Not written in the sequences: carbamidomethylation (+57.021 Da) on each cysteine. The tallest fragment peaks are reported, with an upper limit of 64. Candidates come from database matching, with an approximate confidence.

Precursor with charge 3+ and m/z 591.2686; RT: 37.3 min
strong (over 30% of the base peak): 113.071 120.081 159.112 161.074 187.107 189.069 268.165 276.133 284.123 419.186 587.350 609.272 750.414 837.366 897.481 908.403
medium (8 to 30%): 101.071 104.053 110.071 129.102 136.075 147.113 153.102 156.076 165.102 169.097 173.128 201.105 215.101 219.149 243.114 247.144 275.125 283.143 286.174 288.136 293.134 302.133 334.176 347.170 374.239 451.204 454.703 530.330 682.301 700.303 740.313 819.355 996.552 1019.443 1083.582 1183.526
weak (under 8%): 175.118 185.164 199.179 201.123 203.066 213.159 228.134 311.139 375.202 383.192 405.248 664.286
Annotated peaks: 837.366: y8, 161.074: a2, 189.069: b2, 120.081: imm F, 419.186: y8(2+), 908.403: y9, 609.272: y6, 284.123: internal-VDS-18, 156.076: y1, 302.133: internal-VDS, 347.170: internal-FQA, 334.176: internal-SVF, 110.071: imm H, 101.071: imm Q, 740.313: y7, 1019.443: y10-17, 819.355: y8-18, 275.125: y2-18, 104.053: imm M, 288.136: b3, 1183.526: y11, 451.204: y4, 454.703: y9(2+), 293.134: y2, 375.202: internal-VFQ
Top hit: GMVDSVFQAPMGTGTHH [99%]
Chemical formula: C75H114N22O24S2; Theoretical neutral mass: 1770.7818 Da; Precursor mass error: +1.2 ppm; Intensity explained: 43%; Cleavages seen: 10 of 16; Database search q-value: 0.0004; Neutral mass: 1770.784 Da

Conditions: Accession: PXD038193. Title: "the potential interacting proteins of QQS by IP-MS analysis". Source species: Arabidopsis thaliana. Experimental condition: material: anthers; time: flower stage 12-15; genotype: QQS overexpression (35S:QQS-GFP); extract: anti-GFP immunoprecipitation. Cleaved with trypsin. These are HCD spectra acquired on LTQ.